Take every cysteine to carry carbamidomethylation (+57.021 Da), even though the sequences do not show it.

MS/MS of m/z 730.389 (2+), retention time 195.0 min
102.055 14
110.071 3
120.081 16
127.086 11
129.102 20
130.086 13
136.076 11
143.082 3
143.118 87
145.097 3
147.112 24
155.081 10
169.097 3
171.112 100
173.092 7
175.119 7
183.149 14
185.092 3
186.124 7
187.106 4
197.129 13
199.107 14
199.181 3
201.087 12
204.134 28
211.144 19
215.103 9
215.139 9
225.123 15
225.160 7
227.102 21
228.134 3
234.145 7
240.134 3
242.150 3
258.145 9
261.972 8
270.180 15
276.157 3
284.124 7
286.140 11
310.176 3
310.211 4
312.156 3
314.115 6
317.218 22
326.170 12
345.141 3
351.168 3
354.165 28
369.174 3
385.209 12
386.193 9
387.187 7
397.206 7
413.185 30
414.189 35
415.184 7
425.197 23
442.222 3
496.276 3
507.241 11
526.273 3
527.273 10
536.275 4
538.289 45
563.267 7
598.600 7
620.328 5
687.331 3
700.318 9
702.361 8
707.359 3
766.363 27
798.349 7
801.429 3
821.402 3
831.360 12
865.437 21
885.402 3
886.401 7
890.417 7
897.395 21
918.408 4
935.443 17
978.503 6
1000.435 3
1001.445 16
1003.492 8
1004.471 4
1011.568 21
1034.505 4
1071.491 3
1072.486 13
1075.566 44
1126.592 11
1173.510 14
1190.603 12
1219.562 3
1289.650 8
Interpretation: AVVDPLVTEM(+15.99)IEK
Conf.: very strong
Elemental formula: C64H110N14O22S
Calculated monoisotopic mass: 1458.7640 Da
Protein: Peroxisomal bifunctional enzyme (TRIADDRAFT_63801, B3RQJ3)
Residues: 557-569
Observed mass: 1458.763 Da
Order not shown by the fragments: A1-V2, T8-E9, M10-I11
Fragment assignments: 102.055 (Imm-E), 129.102 (y1-H2O), 130.086 (y1-NH3), 143.118 (a2), 147.112 (y1), 171.112 (b2), 258.145 (y2-H2O), 270.180 (b3), 276.157 (y2), 310.211 (int. PLV), 312.156 (int. VDP), 326.170 (int. DPL), 385.209 (b4), 536.275 (y4), 538.289 (y9++), 702.361 (y6-CH4SO), 766.363 (y6), 801.429 (y7-CH4SO), 865.437 (y7), 978.503 (y8), 1011.568 (y9-CH4SO), 1075.566 (y9), 1126.592 (y10-CH4SO), 1190.603 (y10), 1289.650 (y11)

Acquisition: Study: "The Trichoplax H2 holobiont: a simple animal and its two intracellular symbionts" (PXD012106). The sample was taken from Trichoplax sp. H2. Experimental condition: material: whole animals. The digestion used trypsin. Peptides were fragmented with HCD and the spectra were recorded on Q Exactive.